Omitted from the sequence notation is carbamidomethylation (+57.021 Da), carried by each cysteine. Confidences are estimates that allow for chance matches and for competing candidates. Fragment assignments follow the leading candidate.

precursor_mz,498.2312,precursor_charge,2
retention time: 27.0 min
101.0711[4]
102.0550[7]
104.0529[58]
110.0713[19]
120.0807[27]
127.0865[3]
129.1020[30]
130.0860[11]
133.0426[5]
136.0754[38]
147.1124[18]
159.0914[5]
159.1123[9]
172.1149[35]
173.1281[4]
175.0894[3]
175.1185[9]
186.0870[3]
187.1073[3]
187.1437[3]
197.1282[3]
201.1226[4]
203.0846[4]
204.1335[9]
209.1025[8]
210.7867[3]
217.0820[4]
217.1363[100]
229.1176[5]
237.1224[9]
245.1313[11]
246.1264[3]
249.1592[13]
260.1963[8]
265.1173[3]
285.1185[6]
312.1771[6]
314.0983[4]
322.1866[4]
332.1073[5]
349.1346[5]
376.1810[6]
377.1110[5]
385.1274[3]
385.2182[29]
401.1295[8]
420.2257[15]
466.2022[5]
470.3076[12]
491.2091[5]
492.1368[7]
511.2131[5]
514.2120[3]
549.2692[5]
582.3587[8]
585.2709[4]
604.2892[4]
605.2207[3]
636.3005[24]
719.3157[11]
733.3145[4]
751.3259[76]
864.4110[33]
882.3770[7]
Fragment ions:
147.1124	y1
260.1963	y2
420.2257	y3
549.2692	y4
636.3005	y5
751.3259	y6
864.4110	y7
245.1313	b2
129.1020	y1-H2O
130.0860	y1-NH3
733.3145	y6-H2O
217.1363	a2
201.1226	internal LD-CO
217.0820	internal SE
229.1176	internal LD
314.0983	internal DSE-H2O
332.1073	internal DSE
377.1110	internal SEC
492.1368	internal DSEC
102.0550	immonium E
104.0529	immonium M
133.0426	immonium C(cam)
Match: MLDSECLK (confidence 99%)
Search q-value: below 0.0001 | Source protein: Rootletin-like isoform X1 (LOC116290534, A0A6P8HCS5) | Protein positions: 1337-1344 | Precursor neutral mass: 994.448 Da

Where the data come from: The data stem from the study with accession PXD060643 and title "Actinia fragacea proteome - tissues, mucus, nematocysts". The sample under study is from Actinia fragacea. Conditions of this sample: material: nematocysts; extract: SDT buffer protein extract, trypsin digest. The proteins were cleaved with trypsin. Instrument = Q Exactive HF.